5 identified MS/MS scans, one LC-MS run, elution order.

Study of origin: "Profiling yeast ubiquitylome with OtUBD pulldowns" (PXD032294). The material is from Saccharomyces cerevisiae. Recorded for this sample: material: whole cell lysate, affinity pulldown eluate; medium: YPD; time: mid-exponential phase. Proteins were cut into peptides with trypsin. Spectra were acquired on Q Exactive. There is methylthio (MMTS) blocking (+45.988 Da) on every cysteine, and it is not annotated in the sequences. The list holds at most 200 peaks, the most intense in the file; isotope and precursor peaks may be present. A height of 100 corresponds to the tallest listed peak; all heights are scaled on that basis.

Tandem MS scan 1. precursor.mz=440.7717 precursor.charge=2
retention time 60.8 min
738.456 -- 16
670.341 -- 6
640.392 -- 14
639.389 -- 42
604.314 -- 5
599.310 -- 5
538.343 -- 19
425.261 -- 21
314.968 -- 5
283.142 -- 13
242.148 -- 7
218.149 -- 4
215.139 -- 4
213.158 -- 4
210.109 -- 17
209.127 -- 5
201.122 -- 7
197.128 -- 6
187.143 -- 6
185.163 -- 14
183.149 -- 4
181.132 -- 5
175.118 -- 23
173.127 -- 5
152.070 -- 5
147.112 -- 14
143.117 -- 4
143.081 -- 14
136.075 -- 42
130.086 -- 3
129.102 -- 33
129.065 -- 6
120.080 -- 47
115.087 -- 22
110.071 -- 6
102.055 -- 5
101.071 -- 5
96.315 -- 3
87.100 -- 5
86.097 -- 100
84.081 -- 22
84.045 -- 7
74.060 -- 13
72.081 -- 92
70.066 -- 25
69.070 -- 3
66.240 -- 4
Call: AAVTLHLR
Confidence: 0.99
Other candidates: nothing close
Modifications: none; Elemental formula: C39H69N13O10; Error: -0.2 ppm; Protein: Saccharopine dehydrogenase [NAD(+), L-lysine-forming] (LYS1, P38998)
Fragment ions:
86.097  imm. L/I
72.081  imm. V
639.389  y5
175.118  y1
115.087  a2
425.261  y3
538.343  y4
738.456  y6
143.081  b2
640.392  y5 isotope
74.060  imm. T
242.148  b3
201.122  internal VT
187.143  internal TL-CO
197.128  internal TL-H2O
110.071  imm. H
173.127  internal VT-CO
87.100  imm. L/I isotope
215.139  internal TL

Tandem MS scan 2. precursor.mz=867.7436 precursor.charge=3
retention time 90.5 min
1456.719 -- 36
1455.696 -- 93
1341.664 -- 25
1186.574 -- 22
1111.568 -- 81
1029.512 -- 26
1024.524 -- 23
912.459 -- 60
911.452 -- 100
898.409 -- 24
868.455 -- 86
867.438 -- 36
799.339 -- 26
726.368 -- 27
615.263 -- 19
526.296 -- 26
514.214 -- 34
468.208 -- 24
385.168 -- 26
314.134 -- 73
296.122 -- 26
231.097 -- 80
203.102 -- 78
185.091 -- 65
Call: TEPSEAETTTVNTESLGQAEHEIK
Confidence: 0.90
Other candidates: nothing close
Modifications: none; Elemental formula: C107H173N29O46; Error: +0.0 ppm; Protein: Cell wall assembly regulator SMI1 (SMI1, P32566)
Fragment ions:
911.452  y8
1455.696  y13
1111.568  y10
231.097  b2
203.102  a2
314.134  internal EPS
185.091  internal PS
912.459  y8 isotope
514.214  internal PSEAE
726.368  y6
296.122  internal EPS-H2O
526.296  y4
385.168  internal PSEA
1029.512  y19++
1341.664  y12
1024.524  y9
615.263  b6

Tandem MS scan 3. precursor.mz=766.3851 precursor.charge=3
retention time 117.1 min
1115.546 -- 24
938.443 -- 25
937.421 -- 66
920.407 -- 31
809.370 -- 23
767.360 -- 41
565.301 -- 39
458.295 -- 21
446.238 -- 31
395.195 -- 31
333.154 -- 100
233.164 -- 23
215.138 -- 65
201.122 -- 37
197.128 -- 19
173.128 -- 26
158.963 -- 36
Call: FGQILESATVNTVQEDGIM[+15.9949]TK
Confidence: 0.90
Other candidates: nothing close
Modifications: oxidation on M19; Elemental formula: C98H161N25O36S; Error: +3.4 ppm; Protein: Isocitrate dehydrogenase [NADP] cytoplasmic (IDP2, P41939)
Fragment ions:
333.154  b3
937.421  y8
565.301  y5
201.122  internal TV
395.195  y3
446.238  b4
920.407  y8-NH3
173.128  internal TV-CO
809.370  y7

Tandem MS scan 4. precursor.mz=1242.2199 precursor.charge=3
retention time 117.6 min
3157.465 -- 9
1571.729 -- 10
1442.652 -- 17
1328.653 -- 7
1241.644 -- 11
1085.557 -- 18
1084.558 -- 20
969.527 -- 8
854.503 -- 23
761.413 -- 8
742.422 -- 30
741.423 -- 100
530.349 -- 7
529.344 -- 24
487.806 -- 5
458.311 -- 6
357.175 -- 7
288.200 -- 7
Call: LKDQIYGQASNFGEDEDNEEDNEDDLPDAAVIR
Confidence: 0.90
Other candidates: nothing close
Modifications: none; Elemental formula: C155H234N42O65; Error: +2.2 ppm; Protein: Superficial pseudohyphal growth protein 1 (SFG1, Q12507)
Fragment ions:
741.423  y7
742.422  y7 isotope
529.344  y5
854.503  y8
1084.558  y10
1085.557  y10 isotope
1442.652  y13
1571.729  y14
761.413  b6
969.527  y9
357.175  internal DQI
288.200  y2
530.349  y5 isotope
458.311  y4

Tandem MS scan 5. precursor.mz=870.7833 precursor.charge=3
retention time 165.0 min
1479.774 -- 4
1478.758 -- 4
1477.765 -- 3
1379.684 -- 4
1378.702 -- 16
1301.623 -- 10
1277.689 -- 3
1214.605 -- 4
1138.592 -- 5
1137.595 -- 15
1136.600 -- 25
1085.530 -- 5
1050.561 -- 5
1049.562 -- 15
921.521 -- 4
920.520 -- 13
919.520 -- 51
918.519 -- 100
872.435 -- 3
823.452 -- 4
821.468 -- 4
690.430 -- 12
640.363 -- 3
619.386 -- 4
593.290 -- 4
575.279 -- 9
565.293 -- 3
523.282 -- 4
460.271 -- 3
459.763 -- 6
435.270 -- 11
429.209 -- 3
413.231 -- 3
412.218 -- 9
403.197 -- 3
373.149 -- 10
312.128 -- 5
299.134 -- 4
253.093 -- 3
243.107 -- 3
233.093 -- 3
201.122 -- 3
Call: GLYSATPSISGVVNQSMPMAAIFLR
Confidence: 0.90
Other candidates: nothing close
Modifications: none; Elemental formula: C116H188N30O34S2; Error: -2.5 ppm; Protein: Uncharacterized protein YPR063C (YPR063C, Q12160)
Fragment ions:
918.519  y8
919.520  y8 isotope
1136.600  y10
1378.702  y12
1137.595  y10 isotope
1049.562  y9
920.520  y8 2nd isotope
690.430  y6
435.270  y3
575.279  b6-H2O
459.763  y8++
1138.592  y10 2nd isotope
1050.561  y9 isotope
593.290  b6
921.521  y8 3rd isotope
821.468  y7
1478.758  y13 isotope
619.386  y5
1479.774  y13 2nd isotope
872.435  b9-H2O
1477.765  y13
403.197  b4-H2O
429.209  internal VNQS
565.293  a6
243.107  internal NQ
201.122  internal SI